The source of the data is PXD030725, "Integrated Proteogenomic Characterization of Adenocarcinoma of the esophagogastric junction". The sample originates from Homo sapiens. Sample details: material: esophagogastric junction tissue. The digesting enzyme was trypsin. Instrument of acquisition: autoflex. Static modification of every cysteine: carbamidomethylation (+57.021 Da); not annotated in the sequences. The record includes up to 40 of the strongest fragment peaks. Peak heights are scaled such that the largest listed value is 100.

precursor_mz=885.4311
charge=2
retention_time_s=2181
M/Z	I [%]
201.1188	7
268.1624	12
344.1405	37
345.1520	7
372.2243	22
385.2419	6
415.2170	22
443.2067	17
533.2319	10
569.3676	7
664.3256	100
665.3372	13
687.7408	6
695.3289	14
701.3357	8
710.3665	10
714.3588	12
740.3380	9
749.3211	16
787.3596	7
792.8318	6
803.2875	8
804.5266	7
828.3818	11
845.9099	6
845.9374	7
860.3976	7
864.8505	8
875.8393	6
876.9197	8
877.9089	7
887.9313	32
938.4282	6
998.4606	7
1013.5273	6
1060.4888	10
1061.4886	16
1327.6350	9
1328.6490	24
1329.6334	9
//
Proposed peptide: VDEVPGLSGQSDDVPAGK 90%
Calculated monoisotopic mass: 1768.8479 Da
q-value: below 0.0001
Source protein: Breast carcinoma-amplified sequence 1 (BCAS1, O75363)
Position in protein: 224-241
Species: Homo sapiens
Measured neutral mass: 1768.848 Da
Order not fixed by the main ion series: V1-E3, P5-L7, S8-S11, D12-V14, P15-K18
Assigned peaks: internal PGL 268.16, b3 344.14, y4 372.22, a4 415.22, b4 443.21, y14(2+) 664.33, y7 701.34, b7 710.37, parent-17(2+) 876.92, y11 1060.49, y14 1327.64